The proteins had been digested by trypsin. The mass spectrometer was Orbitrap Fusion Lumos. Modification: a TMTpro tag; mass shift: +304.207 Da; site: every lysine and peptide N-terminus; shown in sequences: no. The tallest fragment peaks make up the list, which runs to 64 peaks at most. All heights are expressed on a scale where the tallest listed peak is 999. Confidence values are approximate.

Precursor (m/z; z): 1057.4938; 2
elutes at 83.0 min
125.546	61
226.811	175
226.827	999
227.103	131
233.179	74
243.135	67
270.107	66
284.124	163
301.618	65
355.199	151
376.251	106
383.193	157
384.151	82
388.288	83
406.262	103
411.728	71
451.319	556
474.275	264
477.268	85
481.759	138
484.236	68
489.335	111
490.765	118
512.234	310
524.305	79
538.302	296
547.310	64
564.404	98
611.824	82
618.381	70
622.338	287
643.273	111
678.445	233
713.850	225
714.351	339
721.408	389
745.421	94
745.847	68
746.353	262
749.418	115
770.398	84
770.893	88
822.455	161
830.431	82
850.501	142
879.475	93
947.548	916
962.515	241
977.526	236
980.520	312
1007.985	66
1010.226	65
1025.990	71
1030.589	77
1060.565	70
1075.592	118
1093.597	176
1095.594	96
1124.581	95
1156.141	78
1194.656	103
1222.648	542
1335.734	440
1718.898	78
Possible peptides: {"ALEMIDM(ox)HGGDLFSEE": "90%"}
Molecular formula: C84[13C]7H141N19[15N]2O32S2 | Theoretical neutral mass: 2112.9668 Da | Share of listed intensity explained: 7% | Cleavages seen: 6 of 15 | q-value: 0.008 | Precursor neutral mass: 2112.973 Da | Order not fixed by the main ion series: I5-D6, M7-D11, L12-E16
Peaks accounted for:
b1: 376.251
b2: 489.335
b3: 618.381
b11++: 745.847
b4: 749.418
b6: 977.526
b7-CH4SO: 1060.565
Probably co-isolated: TTDVTGTIELPEGVEMVM(ox)PGDNIK/3 at m/z 1057.55, with y1 451.319, y2 564.404, b3 622.338, y3 678.445, b4 721.408, b5 822.455, b6 879.475, y6 947.548, b7 980.520, b8 1093.597, b9 1222.648, b10 1335.734